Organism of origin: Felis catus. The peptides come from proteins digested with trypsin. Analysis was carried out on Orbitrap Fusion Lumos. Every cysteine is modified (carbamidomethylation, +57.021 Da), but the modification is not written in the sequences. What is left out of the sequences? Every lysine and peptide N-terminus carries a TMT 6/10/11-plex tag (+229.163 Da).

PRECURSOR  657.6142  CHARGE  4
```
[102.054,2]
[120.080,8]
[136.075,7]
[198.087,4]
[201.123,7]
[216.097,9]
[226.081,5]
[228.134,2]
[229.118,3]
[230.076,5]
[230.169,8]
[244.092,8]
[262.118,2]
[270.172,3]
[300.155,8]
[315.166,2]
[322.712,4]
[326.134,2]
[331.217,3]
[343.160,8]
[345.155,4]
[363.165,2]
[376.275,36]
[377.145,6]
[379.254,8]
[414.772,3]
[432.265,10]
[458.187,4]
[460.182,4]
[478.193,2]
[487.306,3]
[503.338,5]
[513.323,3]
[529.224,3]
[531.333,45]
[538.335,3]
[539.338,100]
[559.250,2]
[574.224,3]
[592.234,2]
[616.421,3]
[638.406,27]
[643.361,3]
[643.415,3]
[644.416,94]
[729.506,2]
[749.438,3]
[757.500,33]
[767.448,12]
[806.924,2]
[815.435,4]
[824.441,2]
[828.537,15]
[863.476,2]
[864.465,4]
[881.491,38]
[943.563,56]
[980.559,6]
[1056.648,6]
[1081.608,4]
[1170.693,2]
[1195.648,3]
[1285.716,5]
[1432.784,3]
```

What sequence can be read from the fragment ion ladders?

Charge 4+ and m/z 657.6142 put the neutral mass of the precursor at 2626.428 Da.

Starting from water plus a proton (19.018), the y series reads from the C-terminus:
y1 376.275: +357.257 = K(+229.16)
y2 539.338: +163.063 = Y
y3 638.406: +99.068 = V
y4 767.448: +129.042 = E
y5 881.491: +114.043 = N
y6 980.559: +99.068 = V
y7 1081.608: +101.049 = T
y8 1195.648: +114.040 = N
MH+ exceeds the last y ion by 1431.79, corresponding to a gap that this step does not resolve

b series (read from the N-terminus; start 1.007, a proton):
b1 331.217: +330.210 = T with the terminal +229.16
b2 432.265: +101.048 = T
b3 531.333: +99.068 = V
b4 644.416: +113.083 = L/I
b5 757.500: +113.084 = L/I
b6 828.537: +71.037 = A
b7 943.563: +115.026 = D
b8 1056.648: +113.085 = L/I
b9 1170.693: +114.045 = N
b10 1285.716: +115.023 = D
b11 1432.784: +147.068 = F

The spectrum is assigned to TTVLLADINDFNTVNEVYK, calculated mass 2626.426 Da. Caveat: nothing in these steps tells L from I.

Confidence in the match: 0.99
Peak assignments: 376.275 is y1; 539.338 is y2; 270.172 is y2^2; 638.406 is y3; 767.448 is y4; 881.491 is y5; 980.559 is y6; 1081.608 is y7; 1195.648 is y8; 331.217 is b1; 432.265 is b2; 531.333 is b3; 644.416 is b4; 757.500 is b5; 828.537 is b6; 943.563 is b7; 1056.648 is b8; 1170.693 is b9; 1285.716 is b10; 1432.784 is b11; 749.438 is y4-18; 863.476 is y5-18; 864.465 is y5-17; 513.323 is b3-18; 503.338 is a3; 616.421 is a4; 729.506 is a5; 198.087 is int NT-18; 201.123 is int TV; 216.097 is int NT; 226.081 is int NE-18; 228.134 is int IN; 229.118 is int DI; 230.076 is int ND; 244.092 is int NE; 262.118 is int FN; 300.155 is int LAD; 315.166 is int NTV; 343.160 is int DIN; 345.155 is int FNT-18; 363.165 is int FNT; 377.145 is int NDF; 458.187 is int DIND; 478.193 is int DFNT; 102.054 is immonium E; 120.080 is immonium F; 136.075 is immonium Y; 230.169 is tag ion